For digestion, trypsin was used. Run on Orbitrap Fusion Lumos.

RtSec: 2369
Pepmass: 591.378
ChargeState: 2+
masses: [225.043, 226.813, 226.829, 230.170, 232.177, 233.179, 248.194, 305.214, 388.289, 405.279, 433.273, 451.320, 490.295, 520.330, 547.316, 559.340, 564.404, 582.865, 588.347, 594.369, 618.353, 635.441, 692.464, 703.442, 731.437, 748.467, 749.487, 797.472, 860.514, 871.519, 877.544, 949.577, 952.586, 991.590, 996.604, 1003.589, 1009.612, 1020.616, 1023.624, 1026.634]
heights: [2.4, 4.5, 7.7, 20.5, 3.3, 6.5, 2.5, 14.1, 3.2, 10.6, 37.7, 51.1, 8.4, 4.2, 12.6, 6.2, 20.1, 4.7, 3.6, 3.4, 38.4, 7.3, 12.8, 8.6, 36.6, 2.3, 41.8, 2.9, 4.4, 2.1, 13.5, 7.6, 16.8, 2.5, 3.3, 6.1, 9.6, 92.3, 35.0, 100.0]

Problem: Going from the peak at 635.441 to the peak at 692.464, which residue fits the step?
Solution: The gap is 57.023, which matches glycine (G), residue mass 57.021.

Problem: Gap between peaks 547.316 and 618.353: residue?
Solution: The peaks are 71.037 apart, matching alanine (A) with residue mass 71.037.

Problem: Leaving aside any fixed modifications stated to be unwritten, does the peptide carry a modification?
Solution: Yes, the peptide bears a TMTpro tag on the N-terminus and a TMTpro tag on K7.

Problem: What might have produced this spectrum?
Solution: (+304.21)-AGGGALK(+304.21)
Estimated probability: 0.95
Next best: none in contention

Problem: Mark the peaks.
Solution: 451.320 is y1 | 749.487 is y5 | 618.353 is b5 | 433.273 is b2 | 731.437 is b6 | 564.404 is y2 | 305.214 is cleaved tag | 692.464 is y4 | 547.316 is b4 | 405.279 is a2 | 703.442 is a6 | 490.295 is b3 | 635.441 is y3 | 582.865 is p-NH3^2

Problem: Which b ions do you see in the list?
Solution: b2, b3, b4, b5 and b6.

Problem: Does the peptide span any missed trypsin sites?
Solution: Zero.

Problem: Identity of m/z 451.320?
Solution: That peak, m/z 451.320, is y1: the last residue (K), charge 1+.

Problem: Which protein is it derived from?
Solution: Probable malate:quinone oxidoreductase (mqo, A0A162GYC5), residues 262 to 268.